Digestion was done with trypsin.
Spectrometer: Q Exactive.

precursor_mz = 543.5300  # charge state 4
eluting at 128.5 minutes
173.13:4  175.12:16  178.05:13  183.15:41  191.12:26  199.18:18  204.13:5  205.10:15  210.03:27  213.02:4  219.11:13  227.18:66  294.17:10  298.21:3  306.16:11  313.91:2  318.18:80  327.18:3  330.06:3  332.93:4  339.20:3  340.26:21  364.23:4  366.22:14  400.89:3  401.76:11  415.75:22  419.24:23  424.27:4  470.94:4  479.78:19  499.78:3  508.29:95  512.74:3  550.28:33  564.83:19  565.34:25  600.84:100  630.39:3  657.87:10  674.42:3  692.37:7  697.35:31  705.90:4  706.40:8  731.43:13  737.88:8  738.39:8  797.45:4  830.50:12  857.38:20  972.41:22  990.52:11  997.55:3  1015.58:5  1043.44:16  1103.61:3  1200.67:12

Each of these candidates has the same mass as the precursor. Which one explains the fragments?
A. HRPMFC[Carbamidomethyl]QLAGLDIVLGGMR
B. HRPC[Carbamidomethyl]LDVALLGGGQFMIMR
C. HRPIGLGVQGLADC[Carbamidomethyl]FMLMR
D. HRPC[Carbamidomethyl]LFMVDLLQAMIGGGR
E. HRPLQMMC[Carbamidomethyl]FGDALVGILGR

HRPIGLGVQGLADC[Carbamidomethyl]FMLMR, choice C. Count the b and y ions that match: 3 for A, 7 for B, 21 for C, 4 for D and 2 for E.

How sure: 0.99
Labelled peaks: b10++ 508.29 | y4 550.28 | y5 697.35 | b11++ isotope 565.34 | y3 419.24 | b8++ 415.75 | y7 972.41 | y6 857.38 | b9++ 479.78 | b11++ 564.83 | y1 175.12 | y8 1043.44 | b7++ 366.22 | b7 731.43 | b8 830.50 | y2 306.16 | b2 294.17 | b13++ 657.87 | b14++ isotope 738.39 | b14++ 737.88 | b10 1015.58 | int RPIG 424.27 | b10-NH3++ 499.78 | b10+++ 339.20 | b6 674.42